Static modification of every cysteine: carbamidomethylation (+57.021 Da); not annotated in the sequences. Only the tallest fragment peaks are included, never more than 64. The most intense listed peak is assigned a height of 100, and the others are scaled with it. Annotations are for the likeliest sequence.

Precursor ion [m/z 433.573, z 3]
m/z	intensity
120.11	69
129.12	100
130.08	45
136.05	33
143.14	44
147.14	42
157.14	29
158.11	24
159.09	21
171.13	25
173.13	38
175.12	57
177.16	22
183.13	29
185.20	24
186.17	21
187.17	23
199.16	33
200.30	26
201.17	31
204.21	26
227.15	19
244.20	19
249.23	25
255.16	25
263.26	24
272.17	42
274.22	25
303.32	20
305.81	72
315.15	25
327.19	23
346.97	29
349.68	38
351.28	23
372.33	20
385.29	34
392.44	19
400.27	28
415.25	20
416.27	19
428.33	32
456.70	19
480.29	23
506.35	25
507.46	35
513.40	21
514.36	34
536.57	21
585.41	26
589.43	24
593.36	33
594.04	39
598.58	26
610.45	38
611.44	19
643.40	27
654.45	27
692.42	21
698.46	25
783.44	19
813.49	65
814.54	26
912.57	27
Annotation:
m/z 147.14: y1
m/z 204.21: y2
m/z 372.33: y4
m/z 585.41: y6
m/z 698.46: y7
m/z 349.68: y7 2+
m/z 813.49: y8
m/z 272.17: y8 3+
m/z 912.57: y9
m/z 456.70: y9 2+
m/z 507.46: y10 2+
m/z 593.36: y12 2+
m/z 171.13: b2
m/z 129.12: y1-H2O
m/z 143.14: a2
m/z 814.54: y8 isotope
Best match: LGDTVDIRGPAGK
Probability correct: 0.99
Alternative assignments: none
Calculated monoisotopic mass: 1297.6990 Da | Explained intensity: 30% | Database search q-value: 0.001 | Protein: NADH-cytochrome b5 reductase (A0A913WWM7) | Location: 58-70 | Organism: Exaiptasia diaphana | Order not shown by the fragments: R8-G9, P10-A11

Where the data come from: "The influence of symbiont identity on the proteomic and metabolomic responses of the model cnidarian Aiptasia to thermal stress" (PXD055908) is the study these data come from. Source organism: Exaiptasia diaphana. The study asks how the identity of the dinoflagellate symbiont (native Breviolum minutum versus non-native Symbiodinium microadriaticum or Durusdinium trenchii) shapes the host proteome and metabolome response of the anemone Aiptasia to heat stress. Inoculated anemones were kept at control temperature or ramped to 32 °C, with 5 replicate jars per symbiont and temperature, and the host fraction was analysed. Recorded for this sample: material: host tissue fraction (symbionts removed). Proteolysis was carried out with trypsin. Acquired on Orbitrap Fusion Lumos with HCD. Fragment tolerance: 0.5 m/z.